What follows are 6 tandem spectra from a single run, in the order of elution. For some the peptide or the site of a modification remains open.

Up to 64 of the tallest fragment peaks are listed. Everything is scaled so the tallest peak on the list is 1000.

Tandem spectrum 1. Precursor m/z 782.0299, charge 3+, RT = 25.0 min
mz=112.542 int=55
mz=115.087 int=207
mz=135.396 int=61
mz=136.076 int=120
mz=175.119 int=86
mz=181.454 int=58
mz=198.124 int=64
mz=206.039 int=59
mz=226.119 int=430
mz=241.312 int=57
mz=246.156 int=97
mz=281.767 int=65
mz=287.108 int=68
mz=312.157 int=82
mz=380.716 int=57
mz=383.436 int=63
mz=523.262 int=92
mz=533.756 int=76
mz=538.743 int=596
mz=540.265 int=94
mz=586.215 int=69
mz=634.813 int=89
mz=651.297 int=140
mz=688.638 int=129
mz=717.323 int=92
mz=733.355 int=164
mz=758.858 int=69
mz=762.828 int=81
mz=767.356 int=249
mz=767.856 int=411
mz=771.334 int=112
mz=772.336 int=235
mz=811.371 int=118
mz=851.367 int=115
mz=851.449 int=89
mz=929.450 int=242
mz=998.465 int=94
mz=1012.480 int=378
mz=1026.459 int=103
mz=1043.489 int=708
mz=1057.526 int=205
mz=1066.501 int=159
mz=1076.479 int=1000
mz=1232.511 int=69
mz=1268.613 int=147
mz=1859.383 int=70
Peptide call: ASLNHSTAFNPQPQSQM[+15.9949]QDAR (very likely, 90%)
Peak annotations:
175.119 → y1 +R
246.156 → y2 +A
851.367 → y7
1076.479 → y9 +PQ
538.743 → y9++
651.297 → y11++ +PQ
523.262 → b5
929.450 → b9
1043.489 → b10 +N
1268.613 → b12 +PQ
1012.480 → y9-CH4SO
1026.459 → b10-NH3
198.124 → internal-PQ-CO
226.119 → internal-PQ

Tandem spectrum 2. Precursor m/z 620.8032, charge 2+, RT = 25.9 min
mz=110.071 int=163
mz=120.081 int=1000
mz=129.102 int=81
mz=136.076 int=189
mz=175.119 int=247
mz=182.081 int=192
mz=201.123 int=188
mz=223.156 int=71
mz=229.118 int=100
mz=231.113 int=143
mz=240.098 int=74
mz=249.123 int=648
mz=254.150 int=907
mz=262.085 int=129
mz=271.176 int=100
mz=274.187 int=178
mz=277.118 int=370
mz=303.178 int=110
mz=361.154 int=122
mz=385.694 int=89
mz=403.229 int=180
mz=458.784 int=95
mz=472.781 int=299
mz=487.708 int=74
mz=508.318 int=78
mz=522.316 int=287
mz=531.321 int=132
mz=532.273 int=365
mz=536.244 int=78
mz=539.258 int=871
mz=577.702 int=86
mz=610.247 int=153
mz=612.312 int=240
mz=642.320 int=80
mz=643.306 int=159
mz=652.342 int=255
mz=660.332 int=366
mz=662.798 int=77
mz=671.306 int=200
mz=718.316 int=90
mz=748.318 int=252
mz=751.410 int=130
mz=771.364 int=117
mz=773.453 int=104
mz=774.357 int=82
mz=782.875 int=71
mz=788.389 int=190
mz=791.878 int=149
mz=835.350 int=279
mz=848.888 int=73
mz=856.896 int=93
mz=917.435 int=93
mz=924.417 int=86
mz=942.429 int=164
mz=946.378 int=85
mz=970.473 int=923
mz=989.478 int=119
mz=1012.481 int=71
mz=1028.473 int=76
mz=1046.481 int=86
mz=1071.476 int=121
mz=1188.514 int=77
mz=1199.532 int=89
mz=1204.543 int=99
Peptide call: VENM[+15.9949]VIPTQGH (toss-up, 60%); another sequence or form (toss-up, 40%)
Peak annotations:
539.258 → y5
652.342 → y6 +I
751.410 → y7 +V
1012.481 → y9 +NM[+15.9949]
229.118 → b2 +VE
201.123 → a2
110.071 → immonium H

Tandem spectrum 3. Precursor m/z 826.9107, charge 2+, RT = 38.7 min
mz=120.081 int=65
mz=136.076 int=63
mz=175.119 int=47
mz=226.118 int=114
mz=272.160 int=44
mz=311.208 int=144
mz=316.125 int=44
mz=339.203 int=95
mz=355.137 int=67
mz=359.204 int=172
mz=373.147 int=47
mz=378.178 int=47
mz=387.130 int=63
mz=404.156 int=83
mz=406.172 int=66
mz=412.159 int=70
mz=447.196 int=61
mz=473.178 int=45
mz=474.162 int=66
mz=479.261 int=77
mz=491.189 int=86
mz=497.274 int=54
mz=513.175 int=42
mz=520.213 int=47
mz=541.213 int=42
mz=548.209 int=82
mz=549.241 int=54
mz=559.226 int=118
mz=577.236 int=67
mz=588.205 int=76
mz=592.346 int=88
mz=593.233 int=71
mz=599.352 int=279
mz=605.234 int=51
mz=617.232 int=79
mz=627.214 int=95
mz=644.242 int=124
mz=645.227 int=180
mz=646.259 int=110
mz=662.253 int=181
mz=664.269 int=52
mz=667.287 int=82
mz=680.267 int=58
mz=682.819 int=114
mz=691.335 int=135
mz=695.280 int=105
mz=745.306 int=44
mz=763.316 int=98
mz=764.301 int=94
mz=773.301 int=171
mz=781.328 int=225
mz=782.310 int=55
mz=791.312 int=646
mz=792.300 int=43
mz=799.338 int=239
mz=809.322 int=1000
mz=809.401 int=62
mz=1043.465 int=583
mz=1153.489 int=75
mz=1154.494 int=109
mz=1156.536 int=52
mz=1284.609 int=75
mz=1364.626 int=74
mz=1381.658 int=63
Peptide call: LGTPGAIPDLEDDPSR (very likely, 90%)
Peak annotations:
175.119 → y1 +R
359.204 → y3 +PS
1043.465 → y9
1284.609 → y12 +GAI
1381.658 → y13 +P
691.335 → y13++
272.160 → b3 +LGT
497.274 → b6 +PGA
1364.626 → y13-NH3
682.819 → y13-NH3++
479.261 → b6-H2O
592.346 → b7-H2O
226.118 → internal-PGA
339.203 → internal-PGAI

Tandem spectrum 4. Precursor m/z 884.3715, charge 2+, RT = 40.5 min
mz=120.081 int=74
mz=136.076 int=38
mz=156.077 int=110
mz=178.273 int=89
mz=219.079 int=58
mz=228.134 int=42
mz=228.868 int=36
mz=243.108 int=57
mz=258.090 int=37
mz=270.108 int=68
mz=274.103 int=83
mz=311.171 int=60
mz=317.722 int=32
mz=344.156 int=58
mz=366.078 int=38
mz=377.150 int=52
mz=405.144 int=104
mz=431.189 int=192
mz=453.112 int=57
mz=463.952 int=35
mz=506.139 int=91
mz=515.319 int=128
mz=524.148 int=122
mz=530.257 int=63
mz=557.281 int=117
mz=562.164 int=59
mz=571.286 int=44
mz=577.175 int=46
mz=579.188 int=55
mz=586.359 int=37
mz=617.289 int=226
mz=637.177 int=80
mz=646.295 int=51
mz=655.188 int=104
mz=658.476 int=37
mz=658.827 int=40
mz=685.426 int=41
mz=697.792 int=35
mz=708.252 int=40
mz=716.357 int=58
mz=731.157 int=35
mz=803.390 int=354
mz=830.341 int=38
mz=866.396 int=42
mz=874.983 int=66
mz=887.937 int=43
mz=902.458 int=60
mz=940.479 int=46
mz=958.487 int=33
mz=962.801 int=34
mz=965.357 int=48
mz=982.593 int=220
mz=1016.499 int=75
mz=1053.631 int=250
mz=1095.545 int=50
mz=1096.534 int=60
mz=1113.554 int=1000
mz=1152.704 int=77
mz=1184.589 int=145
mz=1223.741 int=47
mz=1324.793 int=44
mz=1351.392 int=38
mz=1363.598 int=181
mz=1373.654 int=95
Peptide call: MSGEC[+45.9877]TPNVSVSVSTSH (very likely, 90%)
Peak annotations:
156.077 → y1 +H
243.108 → y2 +S
344.156 → y3 +T
431.189 → y4 +S
530.257 → y5 +V
617.289 → y6 +S
716.357 → y7 +V
803.390 → y8 +S
902.458 → y9 +V
1016.499 → y10 +N
1113.554 → y11 +P
557.281 → y11++
1363.598 → y13 +C[+45.9877]T
219.079 → b2 +MS
405.144 → b4 +GE
655.188 → b6 +C[+45.9877]T
965.357 → b9 +PNV
1095.545 → y11-H2O
1096.534 → y11-NH3
258.090 → b3-H2O
637.177 → b6-H2O
377.150 → a4
274.103 → internal-SGE
311.171 → internal-PNV

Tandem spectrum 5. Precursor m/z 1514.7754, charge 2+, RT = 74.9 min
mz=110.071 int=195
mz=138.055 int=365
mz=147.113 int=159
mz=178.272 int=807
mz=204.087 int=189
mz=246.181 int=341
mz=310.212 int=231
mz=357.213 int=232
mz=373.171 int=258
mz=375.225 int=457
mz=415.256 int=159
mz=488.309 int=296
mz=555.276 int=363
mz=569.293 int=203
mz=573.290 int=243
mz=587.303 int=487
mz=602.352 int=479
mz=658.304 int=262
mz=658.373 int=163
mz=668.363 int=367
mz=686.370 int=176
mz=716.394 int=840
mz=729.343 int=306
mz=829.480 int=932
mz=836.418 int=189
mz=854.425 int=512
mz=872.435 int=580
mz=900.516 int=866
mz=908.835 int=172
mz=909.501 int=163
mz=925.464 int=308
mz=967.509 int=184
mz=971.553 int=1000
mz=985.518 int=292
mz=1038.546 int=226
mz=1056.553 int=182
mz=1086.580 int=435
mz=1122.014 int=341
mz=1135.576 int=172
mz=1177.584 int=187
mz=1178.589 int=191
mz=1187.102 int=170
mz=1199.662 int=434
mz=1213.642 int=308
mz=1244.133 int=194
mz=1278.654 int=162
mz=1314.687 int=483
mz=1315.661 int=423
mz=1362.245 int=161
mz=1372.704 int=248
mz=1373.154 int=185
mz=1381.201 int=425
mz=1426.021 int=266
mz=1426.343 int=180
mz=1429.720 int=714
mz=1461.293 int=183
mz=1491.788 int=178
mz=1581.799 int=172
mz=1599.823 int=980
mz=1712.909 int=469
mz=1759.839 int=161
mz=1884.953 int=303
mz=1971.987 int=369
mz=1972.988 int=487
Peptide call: LTLSGDVGELASGDLGLDDLDAALNNLEVK with an M+1 precursor (near certain, 99%)
Peak annotations:
147.113 → y1 +K
246.181 → y2 +V
375.225 → y3 +E
488.309 → y4 +L
602.352 → y5 +N
716.394 → y6 +N
829.480 → y7 +L
900.516 → y8 +A
971.553 → y9 +A
1086.580 → y10 +D
1199.662 → y11 +L
1314.687 → y12 +D
1429.720 → y13 +D
1599.823 → y15 +GL
1712.909 → y16 +L
1884.953 → y18 +GD
1971.987 → y19 +S
415.256 → b4
587.303 → b6 +GD
686.370 → b7 +V
872.435 → b9 +GE
985.518 → b10 +L
1056.553 → b11 +A
357.213 → y3-H2O
1581.799 → y15-H2O
310.212 → b3-H2O
569.293 → b6-H2O
668.363 → b7-H2O
854.425 → b9-H2O
967.509 → b10-H2O
1038.546 → b11-H2O
658.373 → a7
373.171 → internal-LSGD
1972.988 → y19 isotope

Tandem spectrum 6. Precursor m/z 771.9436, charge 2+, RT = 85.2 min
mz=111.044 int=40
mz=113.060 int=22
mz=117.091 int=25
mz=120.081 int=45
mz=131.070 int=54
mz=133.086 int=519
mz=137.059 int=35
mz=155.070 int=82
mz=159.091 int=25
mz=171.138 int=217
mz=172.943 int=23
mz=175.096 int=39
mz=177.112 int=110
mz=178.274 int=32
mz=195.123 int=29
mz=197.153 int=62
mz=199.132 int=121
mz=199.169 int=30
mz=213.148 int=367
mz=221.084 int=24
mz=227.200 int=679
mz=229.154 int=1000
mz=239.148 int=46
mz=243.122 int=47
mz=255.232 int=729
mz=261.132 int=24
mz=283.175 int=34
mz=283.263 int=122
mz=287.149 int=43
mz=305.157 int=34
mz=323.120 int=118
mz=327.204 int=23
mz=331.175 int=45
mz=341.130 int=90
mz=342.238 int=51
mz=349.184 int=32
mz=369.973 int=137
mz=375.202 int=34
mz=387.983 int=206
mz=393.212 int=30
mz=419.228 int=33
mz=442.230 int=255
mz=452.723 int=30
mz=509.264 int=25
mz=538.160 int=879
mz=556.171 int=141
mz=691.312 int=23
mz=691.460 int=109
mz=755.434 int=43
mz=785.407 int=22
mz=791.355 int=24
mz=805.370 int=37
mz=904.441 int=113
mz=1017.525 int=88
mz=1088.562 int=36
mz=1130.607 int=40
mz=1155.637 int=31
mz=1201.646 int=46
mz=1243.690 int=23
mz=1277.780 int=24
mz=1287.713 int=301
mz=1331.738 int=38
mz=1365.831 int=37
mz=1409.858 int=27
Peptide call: LEDTAFQVLLALPL (very likely, 85%); another sequence or form (long shot, 15%)
Peak annotations:
229.154 → y2 +PL
342.238 → y3 +L
805.370 → b7
904.441 → b8 +V
1017.525 → b9 +L
1130.607 → b10 +L
1201.646 → b11 +A
120.081 → immonium F

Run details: Sample species: Mus musculus. Experimental condition: strain: CM+ leukemia cells (Cbfb+/56M, Mx1-Cre+), mixed C57BL/6;129S background; material: leukemia cells, nuclear lysate; health: acute myeloid leukemia; treatment: vehicle (DMSO); time: 24 h; extract: anti-RUNX1 immunoprecipitation. Digestion of the proteins employed trypsin. Note that the data were acquired on Orbitrap Fusion Lumos with HCD fragmentation.